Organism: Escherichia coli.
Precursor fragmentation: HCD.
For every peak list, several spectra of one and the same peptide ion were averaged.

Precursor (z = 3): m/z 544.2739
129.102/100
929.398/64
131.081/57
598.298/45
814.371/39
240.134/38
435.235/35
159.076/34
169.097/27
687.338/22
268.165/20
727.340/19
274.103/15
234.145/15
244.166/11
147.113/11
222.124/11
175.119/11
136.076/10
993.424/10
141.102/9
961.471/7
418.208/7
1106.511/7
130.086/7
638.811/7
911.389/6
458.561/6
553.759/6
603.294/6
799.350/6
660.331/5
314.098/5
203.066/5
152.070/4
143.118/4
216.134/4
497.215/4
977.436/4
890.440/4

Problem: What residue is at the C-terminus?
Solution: Lysine (K)

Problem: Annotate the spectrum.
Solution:
129.10 → y1-18
130.09 → y1-17
136.08 → Y immonium
147.11 → y1
169.10 → b3-18^2
216.13 → y2-18
234.15 → y2
240.13 → b2-18
268.17 → PAV internal
458.56 → y13^3
497.22 → y9^2
553.76 → y10^2
603.29 → y11^2
638.81 → y12^2
687.34 → y13^2
799.35 → y7
993.42 → y9
1106.51 → y10

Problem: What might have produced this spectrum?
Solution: EKPAVLGHD[Oxidation]EAAYSK
Probability correct: 99%